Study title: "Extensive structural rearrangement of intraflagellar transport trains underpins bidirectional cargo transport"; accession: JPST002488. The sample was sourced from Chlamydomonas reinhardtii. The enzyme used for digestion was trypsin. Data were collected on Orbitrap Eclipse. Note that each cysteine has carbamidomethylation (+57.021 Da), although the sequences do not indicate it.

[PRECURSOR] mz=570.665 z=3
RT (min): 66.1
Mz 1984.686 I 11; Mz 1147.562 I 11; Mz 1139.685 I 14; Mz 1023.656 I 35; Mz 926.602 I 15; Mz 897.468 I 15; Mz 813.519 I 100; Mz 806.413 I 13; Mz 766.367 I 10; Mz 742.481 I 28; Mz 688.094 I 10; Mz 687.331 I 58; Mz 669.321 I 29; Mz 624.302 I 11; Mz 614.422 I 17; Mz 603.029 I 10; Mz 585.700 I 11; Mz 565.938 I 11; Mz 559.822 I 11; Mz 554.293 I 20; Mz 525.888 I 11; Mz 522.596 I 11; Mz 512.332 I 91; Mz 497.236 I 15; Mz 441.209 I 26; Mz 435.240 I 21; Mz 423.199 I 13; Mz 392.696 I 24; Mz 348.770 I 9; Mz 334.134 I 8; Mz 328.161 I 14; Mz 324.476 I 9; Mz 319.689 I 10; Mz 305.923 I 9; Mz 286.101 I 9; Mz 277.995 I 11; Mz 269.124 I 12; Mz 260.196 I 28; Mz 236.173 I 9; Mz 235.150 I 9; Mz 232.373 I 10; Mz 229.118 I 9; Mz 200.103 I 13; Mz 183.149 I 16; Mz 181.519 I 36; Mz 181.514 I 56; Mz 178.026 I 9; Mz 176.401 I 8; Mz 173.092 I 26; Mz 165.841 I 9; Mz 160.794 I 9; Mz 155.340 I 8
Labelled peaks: 260.196 -> y2, 614.422 -> y5, 742.481 -> y6, 813.519 -> y7, 926.602 -> y8, 1023.656 -> y9, 512.332 -> y9 2+, 173.092 -> b2, 687.331 -> b8, 897.468 -> b10, 269.124 -> b4-H2O, 441.209 -> b6-H2O, 554.293 -> b7-H2O, 669.321 -> b8-H2O, 766.367 -> b9-H2O, 200.103 -> internal AQ, 229.118 -> internal LD, 328.161 -> internal AQQ
Plausible peptides:
- TAGGTALDPLAQQLILK	90%
Chemical formula: C76H132N20O24; Theoretical neutral mass: 1708.9723 Da; Cleavages seen: 7 of 16; Protein: Trichohyalin-plectin-homology domain-containing protein (CHLRE_02g073500v5, A0A2K3DZY8); Residues: 52-68; Organism: Chlamydomonas reinhardtii